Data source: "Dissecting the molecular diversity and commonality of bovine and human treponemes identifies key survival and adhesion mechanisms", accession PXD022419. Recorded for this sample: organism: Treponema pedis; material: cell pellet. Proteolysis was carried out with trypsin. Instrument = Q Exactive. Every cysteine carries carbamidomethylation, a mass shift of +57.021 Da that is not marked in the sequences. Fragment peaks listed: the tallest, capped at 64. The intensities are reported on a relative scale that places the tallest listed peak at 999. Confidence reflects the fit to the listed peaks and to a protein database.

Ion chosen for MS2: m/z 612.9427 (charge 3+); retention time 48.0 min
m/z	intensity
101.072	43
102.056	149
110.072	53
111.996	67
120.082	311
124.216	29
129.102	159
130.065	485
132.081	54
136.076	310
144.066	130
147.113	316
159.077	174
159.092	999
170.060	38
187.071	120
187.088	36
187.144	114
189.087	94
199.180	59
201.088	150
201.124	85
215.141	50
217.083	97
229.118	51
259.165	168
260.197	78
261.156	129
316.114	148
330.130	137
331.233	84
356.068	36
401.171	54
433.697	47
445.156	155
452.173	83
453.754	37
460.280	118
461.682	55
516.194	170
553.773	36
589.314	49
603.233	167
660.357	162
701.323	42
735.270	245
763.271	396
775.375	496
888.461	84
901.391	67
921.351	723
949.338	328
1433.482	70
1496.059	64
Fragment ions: 102.056 Imm-E; 129.102 y1-H2O; 147.113 y1; 159.077 internal-DA-CO; 159.092 Imm-W; 187.071 internal-DA; 189.087 a2; 201.088 internal-AE; 201.124 internal-LD-CO; 217.083 b2; 229.118 internal-LD; 260.197 y2; 316.114 internal-DAE; 330.130 internal-AEE; 331.233 y3; 445.156 internal-DAEE; 460.280 y4; 589.314 y5; 603.233 b5; 660.357 y6; 735.270 a6; 763.271 b6; 775.375 y7; 888.461 y8; 921.351 a7; 949.338 b7
Sequence: DTDRDCWLDAEEAIK
Estimated probability: 99%
Next best: none
PTMs: only the fixed ones | Molecular formula: C76H117N21O30S | Error: +3.6 ppm | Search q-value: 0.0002 | Protein match: ATP-dependent Clp protease proteolytic subunit (clpP, S5ZWH4) | Residues: 204-218 | Neutral mass: 1835.806 Da | Residues the ladder does not order: D1-T2, D3-D5